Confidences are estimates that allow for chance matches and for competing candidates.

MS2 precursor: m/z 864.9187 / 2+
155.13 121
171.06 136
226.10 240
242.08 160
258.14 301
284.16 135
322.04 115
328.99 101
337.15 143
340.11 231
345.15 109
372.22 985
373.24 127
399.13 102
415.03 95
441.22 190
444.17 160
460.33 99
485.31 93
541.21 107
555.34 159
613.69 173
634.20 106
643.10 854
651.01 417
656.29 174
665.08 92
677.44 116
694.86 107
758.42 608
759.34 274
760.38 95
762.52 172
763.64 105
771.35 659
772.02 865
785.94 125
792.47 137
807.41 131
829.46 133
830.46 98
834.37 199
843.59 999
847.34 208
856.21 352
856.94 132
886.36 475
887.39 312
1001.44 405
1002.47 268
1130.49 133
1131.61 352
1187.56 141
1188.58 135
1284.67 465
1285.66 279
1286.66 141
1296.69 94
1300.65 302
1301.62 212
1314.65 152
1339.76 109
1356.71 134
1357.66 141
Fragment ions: y2-NH3 258.14; b3-H2O 322.04; b3 340.11; y3 372.22; y3 M+1 373.24; b4 441.22; y4 485.31; y5-NH3 555.34; y7 792.47; y14²⁺ 807.41; prec-H2O²⁺ 856.21; y10 1131.61; b12 1357.66
Matches:
#1 DSHTR(+0.98)TTHYGSLPQK, probability 65%
#2 other, probability 35%

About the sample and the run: Source organism: Mus musculus. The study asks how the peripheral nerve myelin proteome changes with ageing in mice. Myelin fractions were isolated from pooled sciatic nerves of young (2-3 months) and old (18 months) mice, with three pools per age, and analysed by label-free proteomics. The sample: strain: C57BL/6J; material: sciatic nerve myelin fraction (pooled nerves); extract: myelin isolated by sucrose gradient ultracentrifugation. Digest: trypsin. Run on Orbitrap Fusion Lumos, fragmented with HCD. Low-resolution MS/MS; allow 0.5 m/z on fragment masses.